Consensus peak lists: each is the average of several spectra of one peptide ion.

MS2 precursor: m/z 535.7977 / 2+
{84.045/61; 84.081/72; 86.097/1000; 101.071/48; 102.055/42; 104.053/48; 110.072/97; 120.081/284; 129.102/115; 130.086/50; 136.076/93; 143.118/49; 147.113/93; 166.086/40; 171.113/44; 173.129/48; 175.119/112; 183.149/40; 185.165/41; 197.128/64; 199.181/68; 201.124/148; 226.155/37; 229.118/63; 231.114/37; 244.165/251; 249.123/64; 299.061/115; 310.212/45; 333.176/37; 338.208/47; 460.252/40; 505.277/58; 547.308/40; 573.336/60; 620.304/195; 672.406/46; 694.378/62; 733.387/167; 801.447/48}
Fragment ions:
147.113 → y1 +K
244.165 → y2 +P
505.277 → y4 +NF
620.304 → y5 +D
733.387 → y6 +I
338.208 → b3 +Q(-17.03)LI
129.102 → y1-18
130.086 → y1-17
226.155 → y2-18
84.045 → a1
197.128 → a2
310.212 → a3
201.124 → internal ID-28
229.118 → internal ID
84.081 → K-17 immonium
86.097 → L/I immonium
120.081 → F immonium
Best hit: Q(-17.03)LIIDNFPK 99%
Chemical formula: C51H79N11O14; Calculated monoisotopic mass: 1069.5808 Da; Share of listed intensity explained: 68%; Bonds covered: 5 of 8; Residues whose order the peaks leave open: Q1-I3, N6-F7

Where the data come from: This one is from Escherichia coli. The method of fragmentation was HCD.